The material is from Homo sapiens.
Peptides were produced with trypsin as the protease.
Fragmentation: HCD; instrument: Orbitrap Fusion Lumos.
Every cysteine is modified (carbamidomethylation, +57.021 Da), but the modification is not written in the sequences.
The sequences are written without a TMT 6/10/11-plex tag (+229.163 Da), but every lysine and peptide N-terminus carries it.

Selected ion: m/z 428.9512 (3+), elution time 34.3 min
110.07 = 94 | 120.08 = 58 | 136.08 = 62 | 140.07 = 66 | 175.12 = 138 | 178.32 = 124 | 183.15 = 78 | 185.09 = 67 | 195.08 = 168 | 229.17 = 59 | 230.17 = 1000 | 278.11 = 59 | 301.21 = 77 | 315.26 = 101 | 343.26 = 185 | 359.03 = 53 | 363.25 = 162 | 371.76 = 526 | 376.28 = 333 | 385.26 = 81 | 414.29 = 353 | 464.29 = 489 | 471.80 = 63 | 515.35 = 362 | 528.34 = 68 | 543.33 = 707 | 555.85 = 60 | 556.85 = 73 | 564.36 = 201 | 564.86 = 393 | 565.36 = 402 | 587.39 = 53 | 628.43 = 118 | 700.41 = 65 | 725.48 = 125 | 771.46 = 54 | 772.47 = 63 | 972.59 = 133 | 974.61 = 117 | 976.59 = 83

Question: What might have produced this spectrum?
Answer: LAEPLRK
Confidence: probable, 85%
Competing matches: other - unlikely, 15%

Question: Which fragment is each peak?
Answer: 230.17 (intact tag); 315.26 (a1); 343.26 (b1); 363.25 (y4-17^2); 371.76 (y4^2); 376.28 (y1); 414.29 (b2); 471.80 (y6^2); 515.35 (a3); 543.33 (b3); 628.43 (y3-17); 725.48 (y4-17)

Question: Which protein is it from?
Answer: Outer kinetochore KNL1 complex subunit KNL1 (KNL1, Q8NG31), residues 758 to 764.

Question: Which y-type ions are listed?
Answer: y1, y4 and y6.